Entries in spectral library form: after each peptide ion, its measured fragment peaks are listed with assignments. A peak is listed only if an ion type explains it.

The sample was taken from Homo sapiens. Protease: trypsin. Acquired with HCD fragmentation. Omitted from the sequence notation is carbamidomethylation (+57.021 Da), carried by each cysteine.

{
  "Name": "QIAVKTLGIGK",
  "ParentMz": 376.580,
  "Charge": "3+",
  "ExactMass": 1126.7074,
  "mass": [129.104,130.088,143.120,147.115,171.116,186.126,187.147,197.131,204.137,214.158,215.143,224.142,225.126,228.173,272.163,295.181,312.201,317.223,350.230,358.742,370.578,374.245,394.250,399.274,400.261,443.795,487.330,522.347,570.373,588.381,624.381,716.476],
  "relInt": [100,18,42,20,14,18,37,62,58,20,8,14,7,8,9,28,11,13,8,24,24,61,23,7,9,27,30,15,9,54,9,29],
  "ann": ["y1-H2O","y1-NH3","internal AV-CO","y1","internal AV","y2-H2O","internal TL-CO","internal TL-H2O","y2","a2","internal TL","b2-H2O","b2-NH3","internal VK","internal TLG","b3-H2O","b6-H2O^2+","y3","y7-NH3^2+","y7^2+","precursor-H2O^3+","y4","b4-H2O","y8-H2O^2+","internal AVKT","y9^2+","y5","b5-H2O","y6-H2O","y6","b6-NH3","y7"]
}
How sure: 99%